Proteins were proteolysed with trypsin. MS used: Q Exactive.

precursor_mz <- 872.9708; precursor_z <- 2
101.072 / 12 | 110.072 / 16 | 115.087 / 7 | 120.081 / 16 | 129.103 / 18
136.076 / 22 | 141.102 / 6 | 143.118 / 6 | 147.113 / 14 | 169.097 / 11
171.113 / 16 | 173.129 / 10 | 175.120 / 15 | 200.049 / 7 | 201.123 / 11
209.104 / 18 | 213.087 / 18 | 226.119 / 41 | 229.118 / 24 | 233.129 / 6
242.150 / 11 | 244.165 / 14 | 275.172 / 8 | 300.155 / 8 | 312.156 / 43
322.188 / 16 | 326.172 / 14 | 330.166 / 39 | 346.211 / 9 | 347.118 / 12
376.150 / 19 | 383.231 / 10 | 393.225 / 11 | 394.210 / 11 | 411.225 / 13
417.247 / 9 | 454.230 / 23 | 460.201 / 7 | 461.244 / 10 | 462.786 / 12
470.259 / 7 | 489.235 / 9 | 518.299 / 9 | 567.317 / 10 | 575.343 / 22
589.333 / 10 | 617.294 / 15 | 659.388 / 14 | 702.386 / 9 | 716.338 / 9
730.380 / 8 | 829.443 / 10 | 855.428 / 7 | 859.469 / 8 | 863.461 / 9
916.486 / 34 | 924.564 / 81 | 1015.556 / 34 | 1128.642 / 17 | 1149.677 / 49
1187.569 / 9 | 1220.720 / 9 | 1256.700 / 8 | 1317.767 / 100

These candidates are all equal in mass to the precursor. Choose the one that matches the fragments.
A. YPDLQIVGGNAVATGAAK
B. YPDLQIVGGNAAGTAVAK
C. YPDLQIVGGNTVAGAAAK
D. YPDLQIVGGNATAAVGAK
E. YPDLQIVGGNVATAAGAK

The peptide is YPDLQIVGGNVATAAGAK (E).

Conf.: very high, 99%
Annotation: 101.072 -> imm(Q), 129.103 -> y1-H2O, 136.076 -> imm(Y), 147.113 -> y1, 201.123 -> y2-NH3, 233.129 -> a2, 275.172 -> y3, 326.172 -> int. PDL, 346.211 -> y4, 376.150 -> b3, 417.247 -> y5, 454.230 -> int. PDLQ, 461.244 -> a4, 470.259 -> int. DLQI, 489.235 -> b4, 518.299 -> y6, 567.317 -> int. PDLQI, 589.333 -> y7, 617.294 -> b5, 702.386 -> a6, 730.380 -> b6, 829.443 -> b7, 859.469 -> y10, 916.486 -> y11, 1015.556 -> y12, 1128.642 -> y13, 1256.700 -> y14